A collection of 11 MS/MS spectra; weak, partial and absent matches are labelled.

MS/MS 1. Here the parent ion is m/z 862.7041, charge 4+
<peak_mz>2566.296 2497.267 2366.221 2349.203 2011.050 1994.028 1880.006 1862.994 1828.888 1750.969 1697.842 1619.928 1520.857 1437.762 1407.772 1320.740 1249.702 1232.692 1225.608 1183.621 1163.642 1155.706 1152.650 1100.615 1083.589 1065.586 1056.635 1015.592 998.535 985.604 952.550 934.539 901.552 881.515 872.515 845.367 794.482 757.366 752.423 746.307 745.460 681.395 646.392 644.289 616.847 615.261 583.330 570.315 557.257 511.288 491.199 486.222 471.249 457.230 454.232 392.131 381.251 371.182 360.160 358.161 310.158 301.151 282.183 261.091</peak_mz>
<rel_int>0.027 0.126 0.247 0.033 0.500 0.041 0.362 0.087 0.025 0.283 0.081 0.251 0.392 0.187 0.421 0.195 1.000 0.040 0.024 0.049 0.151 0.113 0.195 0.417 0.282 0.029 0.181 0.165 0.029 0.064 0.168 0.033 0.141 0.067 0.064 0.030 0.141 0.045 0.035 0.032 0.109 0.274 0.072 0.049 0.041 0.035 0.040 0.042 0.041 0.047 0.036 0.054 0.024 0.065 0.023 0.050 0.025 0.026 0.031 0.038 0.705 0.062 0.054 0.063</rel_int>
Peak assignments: 646.392 -> y_6, 745.460 -> y_7 +V, 901.552 -> y_9 +GV, 1015.592 -> y_10 +N, 1152.650 -> y_11 +H, 1249.702 -> y_12 +P, 1320.740 -> y_13 +A, 1407.772 -> y_14 +S, 1520.857 -> y_15 +I, 1619.928 -> y_16 +V, 1750.969 -> y_17 +M, 1880.006 -> y_18 +E, 2011.050 -> y_19 +M, 301.151 -> b_3 +KGD, 511.288 -> b_5 +PL, 681.395 -> b_7 +AV, 794.482 -> b_8 +L, 881.515 -> b_9 +S, 952.550 -> b_10 +A, 1083.589 -> b_11 +M, 1437.762 -> b_12 +K[Biotin], 1697.842 -> b_14 +ME, 1828.888 -> b_15 +M, 616.847 -> y_12-NH3++, 752.423 -> y_15-NH3++, 1862.994 -> y_18-NH3, 1994.028 -> y_19-NH3, 934.539 -> b_10-H2O, 1065.586 -> b_11-H2O, 261.091 -> internal ME, 282.183 -> internal PLA, 360.160 -> internal EMV, 381.251 -> internal PLAV, 392.131 -> internal MEM, 486.222 -> internal MK[Biotin], 491.199 -> internal MEMV, 557.257 -> internal AMK[Biotin], 615.261 -> internal K[Biotin]ME, 644.289 -> internal SAMK[Biotin], 746.307 -> internal MK[Biotin]ME
Match: KGDPLAVLSAMK[Biotin]MEMVISAPHNGVVSTLAVR
Chance of being right: 0.90
Alternatives: -
Calculated monoisotopic mass: 3446.7910 Da; Intensity explained: 70%; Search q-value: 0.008; Species: Sordaria macrospora

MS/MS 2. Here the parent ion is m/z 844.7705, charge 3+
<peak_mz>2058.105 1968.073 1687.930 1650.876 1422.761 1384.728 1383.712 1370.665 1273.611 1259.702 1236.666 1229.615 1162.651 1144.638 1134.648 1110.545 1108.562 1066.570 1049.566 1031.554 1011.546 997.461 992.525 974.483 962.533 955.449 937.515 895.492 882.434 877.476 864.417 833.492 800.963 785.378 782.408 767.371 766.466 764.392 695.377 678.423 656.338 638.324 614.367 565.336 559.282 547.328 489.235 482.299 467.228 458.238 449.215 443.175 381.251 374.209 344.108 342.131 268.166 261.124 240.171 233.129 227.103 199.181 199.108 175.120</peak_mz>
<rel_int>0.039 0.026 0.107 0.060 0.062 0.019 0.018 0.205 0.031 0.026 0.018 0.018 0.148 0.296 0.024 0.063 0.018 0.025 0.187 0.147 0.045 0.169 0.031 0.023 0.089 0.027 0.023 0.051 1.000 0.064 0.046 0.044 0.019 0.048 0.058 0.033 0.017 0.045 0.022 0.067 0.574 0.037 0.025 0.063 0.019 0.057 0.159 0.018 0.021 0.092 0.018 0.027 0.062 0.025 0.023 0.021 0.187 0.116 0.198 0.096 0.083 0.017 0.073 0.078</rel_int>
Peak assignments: 175.120 -> y_1 +R, 458.238 -> y_4 +PAD, 559.282 -> y_5 +T, 656.338 -> y_6 +P, 785.378 -> y_7 +E, 882.434 -> y_8 +P, 997.461 -> y_9 +D, 1110.545 -> y_10 +I, 1273.611 -> y_11 +Y, 1370.665 -> y_12 +P, 268.166 -> b_2 +[Carbamidomethyl]-PL, 381.251 -> b_3 +I, 482.299 -> b_4 +T, 833.492 -> b_7 +TIH, 962.533 -> b_8 +E, 1049.566 -> b_9 +S, 1162.651 -> b_10 +L, 1259.702 -> b_11 +P, 1422.761 -> b_12 +Y, 1650.876 -> b_14 +ID, 638.324 -> y_6-H2O, 767.371 -> y_7-H2O, 864.417 -> y_8-H2O, 565.336 -> b_5-H2O, 678.423 -> b_6-H2O, 1031.554 -> b_9-H2O, 1144.638 -> b_10-H2O, 240.171 -> a_2, 1134.648 -> a_10, 199.108 -> internal PT, 227.103 -> internal PE, 233.129 -> internal PY-CO, 261.124 -> internal PY, 342.131 -> internal DPE, 374.209 -> internal LPY, 467.228 -> internal IHES, 489.235 -> internal PYID
Match: [Carbamidomethyl]-PLITTIHESLPYIDPEPTPADR
Chance of being right: 0.70
Alternatives: -

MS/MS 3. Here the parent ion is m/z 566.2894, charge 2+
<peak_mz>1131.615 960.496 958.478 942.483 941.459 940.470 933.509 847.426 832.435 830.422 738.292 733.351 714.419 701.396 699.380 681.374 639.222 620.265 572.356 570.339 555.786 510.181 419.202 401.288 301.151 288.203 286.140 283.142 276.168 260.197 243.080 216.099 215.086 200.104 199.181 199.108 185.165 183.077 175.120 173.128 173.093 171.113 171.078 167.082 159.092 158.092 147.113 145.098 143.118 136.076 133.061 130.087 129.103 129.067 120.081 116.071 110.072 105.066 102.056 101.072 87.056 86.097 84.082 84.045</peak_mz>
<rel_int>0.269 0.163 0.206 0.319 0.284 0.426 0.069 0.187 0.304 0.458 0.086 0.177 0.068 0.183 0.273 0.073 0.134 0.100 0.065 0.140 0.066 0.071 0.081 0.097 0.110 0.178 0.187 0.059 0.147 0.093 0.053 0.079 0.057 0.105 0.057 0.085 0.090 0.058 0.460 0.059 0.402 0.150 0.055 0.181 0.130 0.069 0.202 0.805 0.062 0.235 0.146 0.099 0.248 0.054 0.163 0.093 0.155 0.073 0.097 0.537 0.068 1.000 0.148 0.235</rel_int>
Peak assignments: 175.120 -> y_1 +R, 276.168 -> y_2 +T, 620.265 -> y_5 +N[Deamidated]ND, 733.351 -> y_6 +I, 286.140 -> b_3 +GDL, 158.092 -> y_1-NH3, 86.097 -> imm(L/I), 87.056 -> imm(N)
Match: GDLIIN[Deamidated]NDTR
Chance of being right: 0.30
Alternatives: GDLIINN[Deamidated]DTR 0.30

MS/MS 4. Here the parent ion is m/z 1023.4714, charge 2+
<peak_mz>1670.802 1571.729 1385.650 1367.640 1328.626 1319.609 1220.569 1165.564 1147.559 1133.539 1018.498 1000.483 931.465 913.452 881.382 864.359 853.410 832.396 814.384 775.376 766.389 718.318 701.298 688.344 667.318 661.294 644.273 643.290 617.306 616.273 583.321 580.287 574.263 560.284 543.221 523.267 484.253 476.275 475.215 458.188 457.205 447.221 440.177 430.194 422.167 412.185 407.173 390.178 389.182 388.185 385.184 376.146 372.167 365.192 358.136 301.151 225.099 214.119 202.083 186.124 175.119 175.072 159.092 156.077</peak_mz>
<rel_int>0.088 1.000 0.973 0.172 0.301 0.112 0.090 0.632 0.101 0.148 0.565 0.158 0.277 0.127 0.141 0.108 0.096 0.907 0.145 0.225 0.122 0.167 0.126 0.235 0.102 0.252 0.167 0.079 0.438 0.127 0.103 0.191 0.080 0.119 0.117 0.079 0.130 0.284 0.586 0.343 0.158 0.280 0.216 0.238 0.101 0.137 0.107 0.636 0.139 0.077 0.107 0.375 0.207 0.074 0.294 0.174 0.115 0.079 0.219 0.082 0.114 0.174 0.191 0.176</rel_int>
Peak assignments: 390.178 -> y_3 +HSF, 560.284 -> y_5 +GI, 617.306 -> y_6 +G, 688.344 -> y_7 +A, 775.376 -> y_8 +S, 832.396 -> y_9 +G, 931.465 -> y_10 +V, 1018.498 -> y_11 +S, 1165.564 -> y_12 +F, 1328.626 -> y_13 +Y, 1385.650 -> y_14 +G, 1571.729 -> y_15 +W, 1670.802 -> y_16 +V, 175.072 -> b_2 +SS, 376.146 -> b_4 +SN, 475.215 -> b_5 +V, 661.294 -> b_6 +W, 718.318 -> b_7 +G, 881.382 -> b_8 +Y, 372.167 -> y_3-H2O, 814.384 -> y_9-H2O, 913.452 -> y_10-H2O, 1000.483 -> y_11-H2O, 1147.559 -> y_12-H2O, 1367.640 -> y_14-H2O, 358.136 -> b_4-H2O, 457.205 -> b_5-H2O, 458.188 -> b_5-NH3, 643.290 -> b_6-H2O, 644.273 -> b_6-NH3, 864.359 -> b_8-NH3, 447.221 -> a_5, 186.124 -> internal NV-CO, 202.083 -> internal SN, 214.119 -> internal NV, 225.099 -> internal HS, 301.151 -> internal SNV, 365.192 -> internal GGIH, 388.185 -> internal SSNV, 407.173 -> internal WGY, 159.092 -> imm(W)
Match: SSSNVWGYFSVGSAGGIHSF
Chance of being right: 0.99
Alternatives: -
Calculated monoisotopic mass: 2044.9279 Da; Intensity explained: 79%; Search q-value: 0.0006; Species: Sordaria macrospora; Termini: one end was not made by the enzyme

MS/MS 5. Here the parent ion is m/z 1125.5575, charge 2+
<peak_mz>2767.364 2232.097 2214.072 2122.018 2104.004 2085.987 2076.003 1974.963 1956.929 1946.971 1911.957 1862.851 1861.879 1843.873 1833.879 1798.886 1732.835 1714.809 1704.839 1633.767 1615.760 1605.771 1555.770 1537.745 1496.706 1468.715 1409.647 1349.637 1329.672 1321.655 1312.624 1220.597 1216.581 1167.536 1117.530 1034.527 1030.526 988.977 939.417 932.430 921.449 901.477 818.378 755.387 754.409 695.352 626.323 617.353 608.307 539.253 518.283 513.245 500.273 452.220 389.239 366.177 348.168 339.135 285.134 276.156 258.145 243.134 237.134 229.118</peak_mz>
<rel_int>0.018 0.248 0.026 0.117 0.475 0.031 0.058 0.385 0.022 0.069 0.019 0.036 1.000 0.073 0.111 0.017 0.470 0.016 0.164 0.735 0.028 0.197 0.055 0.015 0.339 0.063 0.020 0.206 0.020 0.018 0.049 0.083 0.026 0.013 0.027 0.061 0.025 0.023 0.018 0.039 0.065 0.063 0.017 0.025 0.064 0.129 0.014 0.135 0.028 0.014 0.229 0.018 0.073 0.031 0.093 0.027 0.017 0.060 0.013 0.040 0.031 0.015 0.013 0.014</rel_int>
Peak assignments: 276.156 -> y_2 +EK, 389.239 -> y_3 +L, 518.283 -> y_4 +E, 617.353 -> y_5 +V, 754.409 -> y_6 +H, 901.477 -> y_7 +F, 1030.526 -> y_8 +E, 1216.581 -> y_10 +GE, 1329.672 -> y_11 +I, 1555.770 -> y_13 +PE, 1798.886 -> y_15 +SR, 339.135 -> b_2 +[Formyl]-YF, 452.220 -> b_3 +L, 539.253 -> b_4 +S, 695.352 -> b_5 +R, 921.449 -> b_7 +PE, 1034.527 -> b_8 +I, 1220.597 -> b_10 +GE, 1349.637 -> b_11 +E, 1496.706 -> b_12 +F, 1633.767 -> b_13 +H, 1732.835 -> b_14 +V, 1861.879 -> b_15 +E, 1974.963 -> b_16 +L, 2104.004 -> b_17 +E, 258.145 -> y_2-H2O, 500.273 -> y_4-H2O, 1537.745 -> y_13-H2O, 1615.760 -> b_13-H2O, 1714.809 -> b_14-H2O, 1843.873 -> b_15-H2O, 2085.987 -> b_17-H2O, 1468.715 -> a_12, 1605.771 -> a_13, 1704.839 -> a_14, 1833.879 -> a_15, 1946.971 -> a_16, 2076.003 -> a_17, 229.118 -> internal VE, 237.134 -> internal HV, 243.134 -> internal EI, 285.134 -> internal FH, 348.168 -> internal HVE-H2O, 366.177 -> internal HVE, 513.245 -> internal EFHV
Match: [Formyl]-YFLSRPEIGEEFHVELEK
Chance of being right: 0.90
Alternatives: -
Calculated monoisotopic mass: 2249.1004 Da; Intensity explained: 88%; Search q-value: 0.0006; Species: Sordaria macrospora

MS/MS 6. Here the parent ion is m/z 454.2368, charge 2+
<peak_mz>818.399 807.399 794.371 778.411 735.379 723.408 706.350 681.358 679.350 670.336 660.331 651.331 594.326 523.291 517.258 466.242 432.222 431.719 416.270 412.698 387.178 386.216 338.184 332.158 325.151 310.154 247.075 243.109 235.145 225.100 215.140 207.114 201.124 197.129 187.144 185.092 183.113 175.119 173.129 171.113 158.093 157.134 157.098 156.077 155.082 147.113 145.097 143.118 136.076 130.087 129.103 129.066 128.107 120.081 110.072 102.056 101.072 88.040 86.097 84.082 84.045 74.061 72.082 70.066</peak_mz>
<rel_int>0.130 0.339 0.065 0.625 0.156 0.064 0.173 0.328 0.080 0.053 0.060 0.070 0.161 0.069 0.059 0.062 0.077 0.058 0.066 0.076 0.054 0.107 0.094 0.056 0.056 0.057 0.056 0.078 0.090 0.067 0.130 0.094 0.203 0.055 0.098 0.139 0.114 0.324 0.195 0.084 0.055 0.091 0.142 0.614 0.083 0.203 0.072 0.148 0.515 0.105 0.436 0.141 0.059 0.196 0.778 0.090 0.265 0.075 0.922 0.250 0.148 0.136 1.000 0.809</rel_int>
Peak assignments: 147.113 -> y_1 +K, 523.291 -> y_5, 594.326 -> y_6 +A, 681.358 -> y_7 +S, 778.411 -> y_8 +P, 129.066 -> b_2 +GA, 129.103 -> y_1-H2O, 130.087 -> y_1-NH3, 101.072 -> a_2, 70.066 -> imm(P), 74.061 -> imm(T), 84.082 -> imm(K-NH3), 120.081 -> imm(F)
Match: GAPSAATGFK as its M+1 isotope
Chance of being right: 0.99
Alternatives: -
Calculated monoisotopic mass: 905.4607 Da; Intensity explained: 30%; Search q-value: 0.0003; Species: Sordaria macrospora

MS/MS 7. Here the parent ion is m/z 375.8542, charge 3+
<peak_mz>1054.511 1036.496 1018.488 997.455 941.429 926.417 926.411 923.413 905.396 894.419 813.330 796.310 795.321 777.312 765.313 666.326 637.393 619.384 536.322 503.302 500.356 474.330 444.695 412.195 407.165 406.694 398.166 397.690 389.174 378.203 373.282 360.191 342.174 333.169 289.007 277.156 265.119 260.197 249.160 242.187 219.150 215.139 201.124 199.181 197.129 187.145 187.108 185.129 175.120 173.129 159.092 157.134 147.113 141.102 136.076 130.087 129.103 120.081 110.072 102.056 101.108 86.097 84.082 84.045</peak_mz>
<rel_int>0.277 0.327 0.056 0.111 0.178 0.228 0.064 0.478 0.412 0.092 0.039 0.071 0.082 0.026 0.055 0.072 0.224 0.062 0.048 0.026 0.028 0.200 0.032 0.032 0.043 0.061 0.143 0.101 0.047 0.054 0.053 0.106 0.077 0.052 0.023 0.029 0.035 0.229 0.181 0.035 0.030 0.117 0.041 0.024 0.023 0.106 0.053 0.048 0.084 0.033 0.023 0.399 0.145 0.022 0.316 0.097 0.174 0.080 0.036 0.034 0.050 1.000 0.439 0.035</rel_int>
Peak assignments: 147.113 -> y_1 +K, 406.694 -> y_7++, 941.429 -> y_8 +E, 1054.511 -> y_9 +I, 185.129 -> b_2 +AI, 129.103 -> y_1-H2O, 130.087 -> y_1-NH3, 201.124 -> y_2-NH3, 397.690 -> y_7-H2O++, 923.413 -> y_8-H2O, 1036.496 -> y_9-H2O, 277.156 -> b_5-H2O++, 157.134 -> a_2, 84.045 -> imm(E-H2O), 84.082 -> imm(K-NH3), 86.097 -> imm(L/I), 101.108 -> imm(K), 102.056 -> imm(E)
Match: AIEKELADAK + a calcium ion in place of two protons (+37.947 Da) (site open)
Chance of being right: 0.40
Alternatives: -

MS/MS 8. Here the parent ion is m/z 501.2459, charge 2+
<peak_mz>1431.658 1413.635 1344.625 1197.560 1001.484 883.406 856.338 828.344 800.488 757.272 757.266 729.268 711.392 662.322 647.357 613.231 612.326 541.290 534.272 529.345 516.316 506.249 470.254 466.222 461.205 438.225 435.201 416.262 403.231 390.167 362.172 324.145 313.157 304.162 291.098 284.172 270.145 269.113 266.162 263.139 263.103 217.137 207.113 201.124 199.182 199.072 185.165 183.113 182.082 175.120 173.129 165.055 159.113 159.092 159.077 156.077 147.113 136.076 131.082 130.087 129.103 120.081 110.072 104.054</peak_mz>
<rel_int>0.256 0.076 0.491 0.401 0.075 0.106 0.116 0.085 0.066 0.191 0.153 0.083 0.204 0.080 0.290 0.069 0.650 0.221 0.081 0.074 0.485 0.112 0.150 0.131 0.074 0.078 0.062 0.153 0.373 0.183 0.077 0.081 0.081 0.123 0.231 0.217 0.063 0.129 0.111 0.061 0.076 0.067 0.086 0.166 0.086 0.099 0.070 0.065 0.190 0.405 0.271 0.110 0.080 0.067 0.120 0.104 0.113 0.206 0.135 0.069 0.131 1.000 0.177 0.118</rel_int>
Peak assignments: 147.113 -> y_1 +K, 284.172 -> y_2 +H, 470.254 -> y_3 +W, 541.290 -> y_4 +A, 612.326 -> y_5 +A, 711.392 -> y_6 +V, 291.098 -> b_2 +[Formyl]-DF, 390.167 -> b_3 +V, 461.205 -> b_4 +A, 129.103 -> y_1-H2O, 130.087 -> y_1-NH3, 266.162 -> y_2-H2O, 263.103 -> a_2, 362.172 -> a_3, 1001.484 -> precursor, 466.222 -> internal AAWH, 110.072 -> imm(H), 120.081 -> imm(F), 159.092 -> imm(W)
Match: [Formyl]-DFVAAWHK
Chance of being right: 0.80
Alternatives: -

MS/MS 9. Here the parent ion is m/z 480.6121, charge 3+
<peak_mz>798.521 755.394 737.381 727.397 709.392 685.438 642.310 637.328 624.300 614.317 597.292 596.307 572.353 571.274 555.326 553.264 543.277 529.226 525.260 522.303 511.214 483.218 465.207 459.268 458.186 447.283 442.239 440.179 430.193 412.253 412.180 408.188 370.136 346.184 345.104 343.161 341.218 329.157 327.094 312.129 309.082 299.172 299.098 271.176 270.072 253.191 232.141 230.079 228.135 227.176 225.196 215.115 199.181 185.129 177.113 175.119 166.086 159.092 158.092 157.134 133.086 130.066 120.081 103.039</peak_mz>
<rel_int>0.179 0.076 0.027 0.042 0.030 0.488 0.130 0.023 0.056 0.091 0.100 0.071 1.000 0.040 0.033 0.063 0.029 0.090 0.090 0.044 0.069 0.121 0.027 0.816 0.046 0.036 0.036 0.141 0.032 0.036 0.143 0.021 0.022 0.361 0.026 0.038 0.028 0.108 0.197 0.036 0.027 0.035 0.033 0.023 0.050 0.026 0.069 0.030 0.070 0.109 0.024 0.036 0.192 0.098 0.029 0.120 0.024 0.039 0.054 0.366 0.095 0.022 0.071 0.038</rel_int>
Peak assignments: 175.119 -> y_1 +R, 232.141 -> y_2 +G, 346.184 -> y_3 +N, 459.268 -> y_4 +L, 572.353 -> y_5 +L, 685.438 -> y_6 +I, 798.521 -> y_7 +L, 185.129 -> b_2 +AL, 529.226 -> b_6, 642.310 -> b_7 +L, 755.394 -> b_8 +L, 158.092 -> y_1-NH3, 215.115 -> y_2-NH3, 329.157 -> y_3-NH3, 442.239 -> y_4-NH3, 555.326 -> y_5-NH3, 511.214 -> b_6-H2O, 624.300 -> b_7-H2O, 737.381 -> b_8-H2O, 157.134 -> a_2, 614.317 -> a_7, 727.397 -> a_8, 199.181 -> internal LL-CO, 227.176 -> internal LL, 228.135 -> internal LN, 230.079 -> internal DGG, 341.218 -> internal LLN, 343.161 -> internal DGGL, 345.104 -> internal S[Formyl]DGG
Match: ALS[Formyl]DGGLLILLNGR
Chance of being right: 0.75
Alternatives: [Formyl]-ALSDGGLLILLNGR 0.10
Species: Sordaria macrospora

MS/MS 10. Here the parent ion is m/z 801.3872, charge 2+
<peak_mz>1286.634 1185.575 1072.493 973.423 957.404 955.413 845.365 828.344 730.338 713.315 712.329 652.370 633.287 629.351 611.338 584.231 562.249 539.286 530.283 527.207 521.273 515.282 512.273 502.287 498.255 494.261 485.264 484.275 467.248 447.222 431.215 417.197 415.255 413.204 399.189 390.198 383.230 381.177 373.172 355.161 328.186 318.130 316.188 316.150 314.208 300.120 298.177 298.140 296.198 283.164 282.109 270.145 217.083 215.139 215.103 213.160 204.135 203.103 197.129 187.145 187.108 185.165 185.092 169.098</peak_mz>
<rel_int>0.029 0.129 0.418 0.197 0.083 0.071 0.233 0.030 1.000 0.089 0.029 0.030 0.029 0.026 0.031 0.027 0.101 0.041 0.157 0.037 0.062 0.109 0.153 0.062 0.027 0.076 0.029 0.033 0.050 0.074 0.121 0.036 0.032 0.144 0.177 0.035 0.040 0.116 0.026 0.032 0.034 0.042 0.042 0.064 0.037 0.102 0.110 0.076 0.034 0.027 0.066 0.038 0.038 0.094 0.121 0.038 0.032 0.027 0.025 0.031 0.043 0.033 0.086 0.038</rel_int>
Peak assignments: 204.135 -> y_1 +K[Carbamidomethyl], 447.222 -> y_3 +NE, 562.249 -> y_4 +D, 633.287 -> y_5 +A, 730.338 -> y_6 +P, 845.365 -> y_7 +D, 973.423 -> y_8 +Q, 1072.493 -> y_9 +V, 1185.575 -> y_10 +L, 1286.634 -> y_11 +T, 215.103 -> b_2 +VD, 316.150 -> b_3 +T, 417.197 -> b_4 +T, 530.283 -> b_5 +L, 629.351 -> b_6 +V, 712.329 -> y_6-H2O, 713.315 -> y_6-NH3, 828.344 -> y_7-NH3, 955.413 -> y_8-H2O, 298.140 -> b_3-H2O, 399.189 -> b_4-H2O, 512.273 -> b_5-H2O, 611.338 -> b_6-H2O, 187.108 -> a_2, 502.287 -> a_5, 169.098 -> internal PA, 185.092 -> internal TT-H2O, 185.165 -> internal LV-CO, 187.145 -> internal TL-CO, 197.129 -> internal TL-H2O, 203.103 -> internal TT, 213.160 -> internal LV, 215.139 -> internal TL, 217.083 -> internal DT, 296.198 -> internal TLV-H2O, 298.177 -> internal TTL-H2O, 300.120 -> internal DTT-H2O, 314.208 -> internal TLV, 316.188 -> internal TTL, 318.130 -> internal DTT, 415.255 -> internal TTLV, 431.215 -> internal DTTL, 527.207 -> internal PADNE
Match: VDTTLVQDPADNEK[Carbamidomethyl]
Chance of being right: 0.50
Alternatives: VDTTLVQDPAD[Carbamidomethyl]NEK 0.20

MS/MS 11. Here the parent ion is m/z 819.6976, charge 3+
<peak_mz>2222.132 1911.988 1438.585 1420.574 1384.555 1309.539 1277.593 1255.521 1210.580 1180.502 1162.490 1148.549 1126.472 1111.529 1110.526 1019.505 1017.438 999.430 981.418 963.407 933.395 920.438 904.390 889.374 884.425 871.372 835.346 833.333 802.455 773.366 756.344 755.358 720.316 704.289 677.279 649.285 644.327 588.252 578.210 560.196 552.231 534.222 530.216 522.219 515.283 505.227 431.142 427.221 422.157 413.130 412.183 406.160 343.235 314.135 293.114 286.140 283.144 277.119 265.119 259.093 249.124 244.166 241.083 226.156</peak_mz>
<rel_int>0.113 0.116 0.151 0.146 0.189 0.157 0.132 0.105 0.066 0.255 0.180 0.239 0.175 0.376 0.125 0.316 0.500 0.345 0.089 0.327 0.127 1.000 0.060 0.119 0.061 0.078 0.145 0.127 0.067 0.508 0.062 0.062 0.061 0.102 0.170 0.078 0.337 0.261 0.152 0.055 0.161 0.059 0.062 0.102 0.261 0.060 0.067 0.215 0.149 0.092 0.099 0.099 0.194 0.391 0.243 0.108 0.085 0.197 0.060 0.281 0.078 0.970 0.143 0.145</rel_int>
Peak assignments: 244.166 -> y_2 +PK, 343.235 -> y_3 +V, 515.283 -> y_5 +GD, 644.327 -> y_6 +E, 773.366 -> y_7 +E, 920.438 -> y_8 +F, 1019.505 -> y_9 +V, 1148.549 -> y_10 +E, 1277.593 -> y_11 +E, 889.374 -> b_8, 1017.438 -> b_9 +Q, 1180.502 -> b_10 +Y, 1309.539 -> b_11 +E, 1438.585 -> b_12 +E, 226.156 -> y_2-H2O, 755.358 -> y_7-H2O, 756.344 -> y_7-NH3, 999.430 -> b_9-H2O, 1162.490 -> b_10-H2O, 1420.574 -> b_12-H2O, 241.083 -> internal EE-H2O, 249.124 -> internal FE-CO, 259.093 -> internal EE, 265.119 -> internal YE-CO, 277.119 -> internal FE, 293.114 -> internal YE, 406.160 -> internal FEE, 422.157 -> internal YEE, 431.142 -> internal EEGD, 505.227 -> internal EEVF
Match: M[Oxidation]ASDKPAD[Carbamidomethyl]QYEEVFEEGDVPK
Chance of being right: 0.20
Alternatives: [Carbamidomethyl]-M[Oxidation]ASDKPADQYEEVFEEGDVPK 0.20; M[Oxidation]ASD[Carbamidomethyl]KPADQYEEVFEEGDVPK 0.20; M[Oxidation]ASDK[Carbamidomethyl]PADQYEEVFEEGDVPK 0.15

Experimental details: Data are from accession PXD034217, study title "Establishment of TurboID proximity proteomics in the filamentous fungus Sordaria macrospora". The biological material was derived from Sordaria macrospora. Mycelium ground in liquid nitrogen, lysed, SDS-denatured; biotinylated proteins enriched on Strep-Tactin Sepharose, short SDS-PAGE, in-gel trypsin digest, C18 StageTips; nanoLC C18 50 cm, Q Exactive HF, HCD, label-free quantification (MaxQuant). Protease for the digest: trypsin. Instrument of acquisition: Q Exactive HF. Fragment m/z values are singly charged equivalents where a charge could be assigned, and as recorded otherwise.